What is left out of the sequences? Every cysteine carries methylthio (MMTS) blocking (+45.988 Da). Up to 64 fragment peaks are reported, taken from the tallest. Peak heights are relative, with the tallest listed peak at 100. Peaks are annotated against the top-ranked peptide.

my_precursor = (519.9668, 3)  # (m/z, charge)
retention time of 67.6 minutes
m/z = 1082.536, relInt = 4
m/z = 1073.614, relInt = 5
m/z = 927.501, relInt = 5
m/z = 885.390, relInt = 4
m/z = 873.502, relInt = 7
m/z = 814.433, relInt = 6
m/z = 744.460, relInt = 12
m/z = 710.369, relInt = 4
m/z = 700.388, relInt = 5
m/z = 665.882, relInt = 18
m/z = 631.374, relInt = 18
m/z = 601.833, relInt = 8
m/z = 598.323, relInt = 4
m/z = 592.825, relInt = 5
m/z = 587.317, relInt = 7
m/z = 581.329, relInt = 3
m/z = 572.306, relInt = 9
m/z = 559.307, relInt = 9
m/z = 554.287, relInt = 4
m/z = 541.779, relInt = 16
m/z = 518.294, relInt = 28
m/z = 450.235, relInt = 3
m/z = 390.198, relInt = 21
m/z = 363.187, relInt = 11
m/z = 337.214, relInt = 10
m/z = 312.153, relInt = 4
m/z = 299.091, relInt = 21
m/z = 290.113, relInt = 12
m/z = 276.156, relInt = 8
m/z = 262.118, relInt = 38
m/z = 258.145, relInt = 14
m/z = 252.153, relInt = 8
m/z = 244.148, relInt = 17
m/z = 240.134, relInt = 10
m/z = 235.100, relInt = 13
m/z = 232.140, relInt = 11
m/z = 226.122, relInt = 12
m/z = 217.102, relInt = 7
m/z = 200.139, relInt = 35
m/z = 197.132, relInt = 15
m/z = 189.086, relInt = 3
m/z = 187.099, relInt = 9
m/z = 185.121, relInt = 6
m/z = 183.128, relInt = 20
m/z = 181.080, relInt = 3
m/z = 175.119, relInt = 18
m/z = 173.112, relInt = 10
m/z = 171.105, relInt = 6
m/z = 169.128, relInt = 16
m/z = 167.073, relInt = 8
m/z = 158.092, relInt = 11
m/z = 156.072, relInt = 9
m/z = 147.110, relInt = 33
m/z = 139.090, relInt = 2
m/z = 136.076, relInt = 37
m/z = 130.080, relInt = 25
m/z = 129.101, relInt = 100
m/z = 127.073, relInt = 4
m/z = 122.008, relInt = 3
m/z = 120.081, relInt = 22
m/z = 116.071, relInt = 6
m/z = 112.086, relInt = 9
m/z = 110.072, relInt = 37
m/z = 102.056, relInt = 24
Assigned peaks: 147.110 [y1 +K] | 276.156 [y2 +E] | 390.198 [y3 +N] | 518.294 [y4 +K] | 631.374 [y5 +I] | 744.460 [y6 +L] | 873.502 [y7 +E] | 1073.614 [y9 +SL] | 601.833 [y10^2 +E] | 665.882 [y11^2 +K] | 572.306 [b5] | 814.433 [b7 +LE] | 927.501 [b8 +L] | 129.101 [y1-H2O] | 258.145 [y2-H2O] | 592.825 [y10-H2O^2] | 554.287 [b5-H2O] | 200.139 [a2] | 102.056 [imm(E)]
Peptide: NLKESLELIKNEK
Confidence: very high
Mods: none; Elemental formula: C68H120N18O23; Precursor mass error: +0.8 ppm; Explained intensity: 41%; Bond coverage: 11 of 12; Observed mass: 1556.879 Da

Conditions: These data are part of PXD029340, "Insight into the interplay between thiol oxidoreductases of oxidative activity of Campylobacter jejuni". Taxon: Campylobacter jejuni subsp. jejuni 81116. Recorded for this sample: strain: 81116; genome: CP000814; material: cells; extract: periplasmic proteins (osmotic shock, TCA precipitation); medium: BHI with 5% fetal bovine serum; time: 16-18 h; setting: microaerobic, 37 °C. The sample was digested using trypsin. The data come from Q Exactive.